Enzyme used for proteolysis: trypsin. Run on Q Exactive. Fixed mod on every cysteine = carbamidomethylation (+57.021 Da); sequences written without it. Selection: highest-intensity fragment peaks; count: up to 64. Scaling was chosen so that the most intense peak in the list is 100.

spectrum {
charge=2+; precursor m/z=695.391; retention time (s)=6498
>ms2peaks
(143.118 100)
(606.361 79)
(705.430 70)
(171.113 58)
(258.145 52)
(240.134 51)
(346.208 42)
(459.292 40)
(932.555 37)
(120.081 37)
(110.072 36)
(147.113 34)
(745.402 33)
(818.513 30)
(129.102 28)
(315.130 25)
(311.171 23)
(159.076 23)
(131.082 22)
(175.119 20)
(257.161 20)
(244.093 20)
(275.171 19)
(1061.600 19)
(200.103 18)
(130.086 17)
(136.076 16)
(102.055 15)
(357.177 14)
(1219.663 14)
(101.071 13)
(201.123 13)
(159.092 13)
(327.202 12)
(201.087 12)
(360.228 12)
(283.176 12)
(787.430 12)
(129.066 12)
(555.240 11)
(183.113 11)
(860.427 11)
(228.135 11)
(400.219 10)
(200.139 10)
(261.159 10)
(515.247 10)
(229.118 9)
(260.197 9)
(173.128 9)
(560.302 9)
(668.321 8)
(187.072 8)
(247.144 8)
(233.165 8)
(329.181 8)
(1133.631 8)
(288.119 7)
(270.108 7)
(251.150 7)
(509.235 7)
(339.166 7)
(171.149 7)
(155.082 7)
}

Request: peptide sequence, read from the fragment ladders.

In neutral form, the 2+ precursor at m/z 695.391 has a mass of 1388.767 Da.

In the y series, reading runs from the C-terminus and begins at water plus a proton (19.018):
y1 147.113: +128.095 = K
y2 275.171: +128.058 = Q
y3 346.208: +71.037 = A
y4 459.292: +113.084 = L/I
y5 606.361: +147.069 = F
y6 705.430: +99.069 = V
y7 818.513: +113.083 = L/I
y8 932.555: +114.042 = N
y9 1061.600: +129.045 = E
y11 1219.663: +158.063 = a gap consistent with A + S, or G + T
Last y -> MH+ (whole peptide): 170.11 = a gap consistent with A + V, or G + L/I

b series | from N-terminus | start H+ (1.007):
b2 171.113: +170.106 = a gap consistent with A + V, or G + L/I
b3 258.145: +87.032 = S
b4 329.181: +71.036 = A

Together the steps give [170.106 Da]SAENLVFLAQK, with each open stretch written as its mass. L is written for L/I.

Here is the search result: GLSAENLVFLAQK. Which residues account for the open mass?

The gap of 170.106 is GL, calculated 170.106.
Peptide mass: 1388.766 Da (calculated).

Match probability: 0.99
Annotated peaks:
147.113  y1
275.171  y2
346.208  y3
459.292  y4
606.361  y5
705.430  y6
818.513  y7
932.555  y8
1061.600  y9
1219.663  y11
171.113  b2
258.145  b3
329.181  b4
129.102  y1-H2O
130.086  y1-NH3
257.161  y2-H2O
240.134  b3-H2O
311.171  b4-H2O
555.240  b6-NH3
668.321  b7-NH3
143.118  a2
131.082  int. SA-CO
159.076  int. SA
173.128  int. LS-CO
183.113  int. LS-H2O
200.103  int. AQ
200.139  int. NL-CO
201.087  int. AE
201.123  int. LS
228.135  int. NL
233.165  int. FL-CO
244.093  int. EN
247.144  int. VF
261.159  int. FL
270.108  int. SAE-H2O
288.119  int. SAE
315.130  int. AEN
327.202  int. NLV
339.166  int. ENL-H2O
357.177  int. ENL
360.228  int. LVF
101.071  imm Q
102.055  imm E
120.081  imm F